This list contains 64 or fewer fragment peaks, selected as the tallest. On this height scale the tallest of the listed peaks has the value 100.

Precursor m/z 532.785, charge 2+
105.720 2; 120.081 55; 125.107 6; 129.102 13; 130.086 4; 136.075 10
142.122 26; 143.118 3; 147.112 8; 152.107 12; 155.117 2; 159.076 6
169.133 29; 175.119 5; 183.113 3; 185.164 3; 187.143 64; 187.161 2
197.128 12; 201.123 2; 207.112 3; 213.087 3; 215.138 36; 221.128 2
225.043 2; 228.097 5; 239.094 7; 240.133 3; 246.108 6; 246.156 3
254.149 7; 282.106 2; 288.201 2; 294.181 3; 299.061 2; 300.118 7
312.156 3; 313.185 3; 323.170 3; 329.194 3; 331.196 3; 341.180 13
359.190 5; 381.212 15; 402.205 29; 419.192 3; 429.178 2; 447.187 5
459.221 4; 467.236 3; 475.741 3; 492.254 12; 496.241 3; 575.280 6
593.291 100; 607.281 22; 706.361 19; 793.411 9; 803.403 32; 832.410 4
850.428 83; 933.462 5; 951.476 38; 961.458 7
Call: LTGSIPDSFK (confidence 99%)
Modifications: none; Theoretical neutral mass: 1063.5550 Da; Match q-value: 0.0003; Source protein: Protein kinase domain-containing protein (Mp_7g17790, A0AAF6C0V9); Residues: 255-264; Protein's organism: Marchantia polymorpha; Order not fixed by the main ion series: none
Peak assignments:
593.291 → y5
850.428 → y8
187.143 → a2
120.081 → immonium F
951.476 → y9
215.138 → b2
381.212 → y3
129.102 → y1-H2O
341.180 → b4-H2O
197.128 → b2-H2O
793.411 → y7
147.112 → y1
254.149 → b3-H2O
300.118 → int(PDS)
159.076 → int(TG)
575.280 → y5-H2O
246.108 → int(TGS)
933.462 → y9-H2O
228.097 → int(TGS-H2O)
447.187 → int(PDSF)
359.190 → b4
832.410 → y8-H2O
130.086 → y1-NH3
294.181 → y2
213.087 → int(PD)
331.196 → a4
496.241 → y4
467.236 → y9-H2O^2+
183.113 → int(SI-H2O)
201.123 → int(SI)
282.106 → int(PDS-H2O)

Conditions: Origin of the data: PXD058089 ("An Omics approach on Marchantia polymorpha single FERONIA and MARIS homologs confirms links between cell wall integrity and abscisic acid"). The sample material stems from Marchantia polymorpha. The digest was prepared with trypsin. Which instrument and fragmentation? Q Exactive Plus and HCD.